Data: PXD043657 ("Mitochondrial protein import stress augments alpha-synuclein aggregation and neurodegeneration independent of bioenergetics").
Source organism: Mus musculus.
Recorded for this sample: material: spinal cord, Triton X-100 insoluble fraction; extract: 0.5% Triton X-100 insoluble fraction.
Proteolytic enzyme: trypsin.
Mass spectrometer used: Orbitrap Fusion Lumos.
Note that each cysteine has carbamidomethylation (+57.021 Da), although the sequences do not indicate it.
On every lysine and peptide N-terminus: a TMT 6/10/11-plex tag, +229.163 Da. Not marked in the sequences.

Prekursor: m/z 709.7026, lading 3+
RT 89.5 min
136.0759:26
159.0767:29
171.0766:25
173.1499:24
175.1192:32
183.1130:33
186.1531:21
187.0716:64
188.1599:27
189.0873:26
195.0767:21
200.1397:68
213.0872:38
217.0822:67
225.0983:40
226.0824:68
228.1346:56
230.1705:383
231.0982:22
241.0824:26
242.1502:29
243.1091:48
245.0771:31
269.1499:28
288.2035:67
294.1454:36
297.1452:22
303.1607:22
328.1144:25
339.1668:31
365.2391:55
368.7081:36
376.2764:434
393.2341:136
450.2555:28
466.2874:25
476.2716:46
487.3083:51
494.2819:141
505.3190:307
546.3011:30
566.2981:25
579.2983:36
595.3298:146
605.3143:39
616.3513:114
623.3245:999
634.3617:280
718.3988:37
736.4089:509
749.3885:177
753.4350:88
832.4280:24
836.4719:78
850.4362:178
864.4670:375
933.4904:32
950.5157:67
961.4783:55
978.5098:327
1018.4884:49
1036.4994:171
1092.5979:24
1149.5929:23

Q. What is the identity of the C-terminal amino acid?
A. Lysine (K)

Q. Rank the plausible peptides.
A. YTELQNLGETDEEK
P(correct): 99%

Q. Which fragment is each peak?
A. imm. Y at 136.0759, int GE-CO at 159.0767, int GE at 187.0716, int TD-CO at 189.0873, int NL-CO at 200.1397, int TE-H2O at 213.0872, int TD at 217.0822, int NL at 228.1346, tag ion at 230.1705, int TE at 231.0982, int LQ at 242.1502, int QN at 243.1091, int DE at 245.0771, a1 at 365.2391, y1 at 376.2764, b1 at 393.2341, a2 at 466.2874, b2-H2O at 476.2716, y2-H2O at 487.3083, b2 at 494.2819, y2 at 505.3190, a3 at 595.3298, b3-H2O at 605.3143, y3-H2O at 616.3513, b3 at 623.3245, y3 at 634.3617, b4-H2O at 718.3988, b4 at 736.4089, y4 at 749.3885, y5-H2O at 832.4280, a5 at 836.4719, y5 at 850.4362, b5 at 864.4670, a6 at 950.5157, b6-NH3 at 961.4783, b6 at 978.5098, y7-H2O at 1018.4884, y7 at 1036.4994, y8 at 1149.5929